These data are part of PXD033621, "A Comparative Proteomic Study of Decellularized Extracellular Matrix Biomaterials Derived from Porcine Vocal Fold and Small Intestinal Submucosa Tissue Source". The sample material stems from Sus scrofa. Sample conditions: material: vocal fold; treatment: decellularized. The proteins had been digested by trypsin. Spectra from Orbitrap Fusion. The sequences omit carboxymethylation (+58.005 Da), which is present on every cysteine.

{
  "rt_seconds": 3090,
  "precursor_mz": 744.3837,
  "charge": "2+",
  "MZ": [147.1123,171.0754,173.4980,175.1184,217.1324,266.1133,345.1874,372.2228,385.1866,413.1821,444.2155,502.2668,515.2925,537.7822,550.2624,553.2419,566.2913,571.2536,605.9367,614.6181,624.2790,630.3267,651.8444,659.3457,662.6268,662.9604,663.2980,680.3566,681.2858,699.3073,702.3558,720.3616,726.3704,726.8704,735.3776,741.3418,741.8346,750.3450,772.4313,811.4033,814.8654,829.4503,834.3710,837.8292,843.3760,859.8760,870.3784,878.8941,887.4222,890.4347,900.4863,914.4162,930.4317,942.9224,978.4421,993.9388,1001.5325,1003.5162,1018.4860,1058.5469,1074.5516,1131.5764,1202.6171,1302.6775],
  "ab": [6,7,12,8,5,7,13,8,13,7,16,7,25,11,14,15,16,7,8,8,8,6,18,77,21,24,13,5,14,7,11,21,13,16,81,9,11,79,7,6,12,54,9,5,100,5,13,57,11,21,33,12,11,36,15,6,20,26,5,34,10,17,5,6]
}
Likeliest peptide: QGPFGTAGLP[Oxidation]GQSVR [moderate, 70%]
Measured neutral mass: 1486.753 Da
Peak identities: y1 (175.1184) | y6 (659.3457) | y7 (772.4313) | y8 (829.4503) | y9 (900.4863) | y10 (1001.5325) | y11 (1058.5469) | y13 (1302.6775) | y13(2+) (651.8444) | y14(2+) (680.3566) | b3-NH3 (266.1133) | b4-NH3 (413.1821) | b6-NH3 (571.2536) | b8-NH3 (699.3073) | b9-H2O (811.4033) | precursor-H2O(2+) (735.3776)